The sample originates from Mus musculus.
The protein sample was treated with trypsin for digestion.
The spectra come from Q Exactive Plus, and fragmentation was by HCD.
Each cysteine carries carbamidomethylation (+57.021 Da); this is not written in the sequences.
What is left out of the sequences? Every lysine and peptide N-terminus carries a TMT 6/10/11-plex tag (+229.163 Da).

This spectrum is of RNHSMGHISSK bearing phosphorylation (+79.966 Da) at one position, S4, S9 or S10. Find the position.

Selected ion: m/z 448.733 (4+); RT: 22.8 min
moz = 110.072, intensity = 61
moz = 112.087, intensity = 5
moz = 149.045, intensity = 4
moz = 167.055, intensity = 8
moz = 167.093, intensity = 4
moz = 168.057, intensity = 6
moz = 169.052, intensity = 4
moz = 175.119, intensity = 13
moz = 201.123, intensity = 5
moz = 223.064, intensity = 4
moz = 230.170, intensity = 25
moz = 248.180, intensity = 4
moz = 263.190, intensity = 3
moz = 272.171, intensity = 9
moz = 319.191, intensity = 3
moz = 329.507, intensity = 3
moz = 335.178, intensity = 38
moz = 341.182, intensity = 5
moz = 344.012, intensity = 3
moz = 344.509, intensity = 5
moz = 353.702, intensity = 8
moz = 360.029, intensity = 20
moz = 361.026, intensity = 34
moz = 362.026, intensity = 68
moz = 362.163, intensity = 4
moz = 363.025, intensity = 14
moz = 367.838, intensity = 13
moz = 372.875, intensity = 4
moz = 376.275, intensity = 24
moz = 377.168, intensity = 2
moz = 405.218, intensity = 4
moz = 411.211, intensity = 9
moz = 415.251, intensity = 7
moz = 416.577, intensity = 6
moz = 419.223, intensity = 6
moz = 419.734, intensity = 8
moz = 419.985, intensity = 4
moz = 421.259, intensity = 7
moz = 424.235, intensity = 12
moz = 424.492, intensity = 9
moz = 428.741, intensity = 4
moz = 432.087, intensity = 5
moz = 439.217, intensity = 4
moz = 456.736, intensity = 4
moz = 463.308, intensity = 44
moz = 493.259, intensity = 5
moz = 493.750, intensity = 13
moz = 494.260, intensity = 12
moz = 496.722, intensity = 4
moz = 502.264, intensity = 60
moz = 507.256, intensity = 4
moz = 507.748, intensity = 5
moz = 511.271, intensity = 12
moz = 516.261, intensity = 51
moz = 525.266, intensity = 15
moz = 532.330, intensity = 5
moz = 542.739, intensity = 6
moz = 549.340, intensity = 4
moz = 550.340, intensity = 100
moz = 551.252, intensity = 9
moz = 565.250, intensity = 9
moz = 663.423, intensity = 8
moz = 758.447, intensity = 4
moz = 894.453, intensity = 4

There is a fit between y3 at 550.340, b7^2 at 565.250 and y4 at 663.423 and S4, and none between y3 at 550.340, b7^2 at 565.250 and y4 at 663.423 and S9. Checked against y2 at 463.308, y3 at 550.340 and b7^2 at 565.250: S4 fits, no fit for S10. With the modification at S4, the peptide reads RNHS(+79.97)MGHISSK.

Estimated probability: 0.99
Assigned peaks:
376.275 y1
463.308 y2
550.340 y3
663.423 y4
319.191 b3^2
496.722 b6^2
565.250 b7^2
377.168 b7^3
532.330 y3-18
353.702 b4-98^2
419.223 b5-98^2
894.453 b6-98
516.261 b7-98^2
424.235 precursor-98^4
110.072 imm H
112.087 imm R-17
230.170 tag ion